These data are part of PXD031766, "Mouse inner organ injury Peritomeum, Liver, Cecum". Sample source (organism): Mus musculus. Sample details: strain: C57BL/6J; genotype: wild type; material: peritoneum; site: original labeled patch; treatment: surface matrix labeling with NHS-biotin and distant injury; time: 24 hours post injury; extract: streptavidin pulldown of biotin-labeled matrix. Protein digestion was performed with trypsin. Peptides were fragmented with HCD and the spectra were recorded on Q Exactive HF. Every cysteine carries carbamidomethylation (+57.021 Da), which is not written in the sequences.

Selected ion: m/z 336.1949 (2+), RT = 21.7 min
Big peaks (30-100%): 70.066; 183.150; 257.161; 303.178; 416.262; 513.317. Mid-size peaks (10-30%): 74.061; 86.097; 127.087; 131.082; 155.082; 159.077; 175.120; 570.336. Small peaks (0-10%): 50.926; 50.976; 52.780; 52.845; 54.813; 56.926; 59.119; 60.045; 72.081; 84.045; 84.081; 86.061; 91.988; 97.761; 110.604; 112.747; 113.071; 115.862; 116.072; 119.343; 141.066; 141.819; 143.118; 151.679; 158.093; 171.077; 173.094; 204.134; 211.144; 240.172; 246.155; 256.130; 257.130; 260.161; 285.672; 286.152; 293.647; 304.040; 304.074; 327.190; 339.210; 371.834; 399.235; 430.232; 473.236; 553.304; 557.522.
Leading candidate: TGPIGAR (99%)
Modified residues: none | Error: -1.5 ppm | Intensity explained: 87% | Backbone bonds with an ion: 6 of 6 | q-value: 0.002 | Protein's organism: Mus musculus | Observed mass: 670.375 Da | Residues the ladder does not order: none
Marked peaks:
immonium P: 70.07
a1: 74.06
immonium L/I: 86.10
internal GP-CO: 127.09
a2: 131.08
b2-H2O: 141.07
internal GP: 155.08
y1-NH3: 158.09
b2: 159.08
y1: 175.12
internal PI-CO: 183.15
internal PI: 211.14
y2: 246.16
b3: 256.13
y5++: 257.16
y6++: 285.67
y3-NH3: 286.15
y3: 303.18
prec-H2O++: 327.19
y4-NH3: 399.24
y4: 416.26
y5: 513.32
y6: 570.34